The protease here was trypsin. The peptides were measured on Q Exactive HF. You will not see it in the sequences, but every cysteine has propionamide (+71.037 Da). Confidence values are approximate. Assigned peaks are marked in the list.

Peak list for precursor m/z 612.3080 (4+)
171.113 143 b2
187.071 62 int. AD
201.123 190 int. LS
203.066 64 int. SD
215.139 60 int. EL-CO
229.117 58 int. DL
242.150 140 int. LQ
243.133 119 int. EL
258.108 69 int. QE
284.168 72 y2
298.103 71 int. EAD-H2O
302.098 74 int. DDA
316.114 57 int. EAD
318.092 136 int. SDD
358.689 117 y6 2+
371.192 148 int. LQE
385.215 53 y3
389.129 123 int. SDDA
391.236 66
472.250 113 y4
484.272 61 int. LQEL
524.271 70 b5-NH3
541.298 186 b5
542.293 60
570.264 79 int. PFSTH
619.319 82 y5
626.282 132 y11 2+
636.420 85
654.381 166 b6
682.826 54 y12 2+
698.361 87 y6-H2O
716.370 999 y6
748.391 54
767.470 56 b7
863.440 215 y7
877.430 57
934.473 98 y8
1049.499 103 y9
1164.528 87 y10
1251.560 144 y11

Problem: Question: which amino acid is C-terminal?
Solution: K = lysine.

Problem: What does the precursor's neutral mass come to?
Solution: 2445.203 Da, found by subtracting 1.00728 from the m/z and multiplying the difference by 4.

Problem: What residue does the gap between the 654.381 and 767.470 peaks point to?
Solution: The separation is 113.089, consistent with leucine or isoleucine (L/I) at residue mass 113.084.

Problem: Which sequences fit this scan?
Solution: AVLQELLEADLSDDAFPFSTHK 99%

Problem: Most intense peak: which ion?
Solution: Peak at m/z 716.370, assigned y6: the last 6 residues (PFSTHK), charge 1+.

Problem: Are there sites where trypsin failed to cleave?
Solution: Zero.

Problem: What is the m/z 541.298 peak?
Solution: m/z 541.298 is identified as b5, representing the first 5 residues (AVLQE), charge 1+.

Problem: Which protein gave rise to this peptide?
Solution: Sarcosine dehydrogenase (SARDH, E1BB28), residues 693 to 714.